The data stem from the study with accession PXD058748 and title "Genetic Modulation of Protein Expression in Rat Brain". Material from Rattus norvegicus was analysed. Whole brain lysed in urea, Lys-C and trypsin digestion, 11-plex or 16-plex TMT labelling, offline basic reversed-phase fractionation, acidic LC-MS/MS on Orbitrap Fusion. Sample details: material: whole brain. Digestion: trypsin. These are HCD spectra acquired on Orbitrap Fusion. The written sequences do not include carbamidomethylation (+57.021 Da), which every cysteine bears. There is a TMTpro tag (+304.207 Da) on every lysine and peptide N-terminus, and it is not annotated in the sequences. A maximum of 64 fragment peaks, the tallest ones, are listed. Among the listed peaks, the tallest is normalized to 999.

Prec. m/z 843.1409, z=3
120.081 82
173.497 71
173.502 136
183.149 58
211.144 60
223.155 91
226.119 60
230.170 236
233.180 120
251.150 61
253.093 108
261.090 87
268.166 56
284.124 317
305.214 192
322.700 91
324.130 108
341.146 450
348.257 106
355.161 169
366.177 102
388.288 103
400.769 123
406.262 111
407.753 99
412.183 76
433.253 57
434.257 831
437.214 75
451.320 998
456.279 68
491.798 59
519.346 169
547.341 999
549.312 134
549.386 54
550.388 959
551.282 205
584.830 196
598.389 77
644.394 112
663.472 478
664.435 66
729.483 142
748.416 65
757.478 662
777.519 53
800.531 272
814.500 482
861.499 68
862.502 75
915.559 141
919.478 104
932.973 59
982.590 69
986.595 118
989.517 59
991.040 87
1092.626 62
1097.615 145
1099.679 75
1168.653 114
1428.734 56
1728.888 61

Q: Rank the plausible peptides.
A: ELPLGPADAMELADHLVK
Conf.: almost certain

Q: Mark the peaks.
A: 183.149: int. LP-CO; 211.144: int. LP; 223.155: int. HL-CO; 226.119: int. GPA; 251.150: int. HL; 253.093: int. DH; 261.090: int. ME; 268.166: int. PLG; 284.124: int. PAD; 305.214: cleaved tag; 324.130: int. ADH; 341.146: int. GPAD; 355.161: int. PADA; 366.177: int. DHL; 400.769: y4^2; 406.262: a1; 434.257: b1; 437.214: int. LADH; 451.320: y1; 519.346: a2; 547.341: b2; 550.388: y2; 551.282: int. PLGPAD; 644.394: b3; 663.472: y3; 729.483: a4; 757.478: b4; 800.531: y4; 814.500: b5; 915.559: y5; 932.973: b15^2; 982.590: b7; 986.595: y6; 989.517: b16^2; 991.040: y16^2; 1097.615: b8; 1099.679: y7; 1168.653: b9; 1428.734: b11

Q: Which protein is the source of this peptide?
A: Integrator complex subunit 1 (Ints1, F1M8D7), residues 693 to 710 (not unique: other genes encoding it, 1).

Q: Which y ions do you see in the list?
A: y1, y2, y3, y4, y5, y6, y7 and y16.

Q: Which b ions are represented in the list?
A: b1, b2, b3, b4, b5, b7, b8, b9, b11, b15 and b16.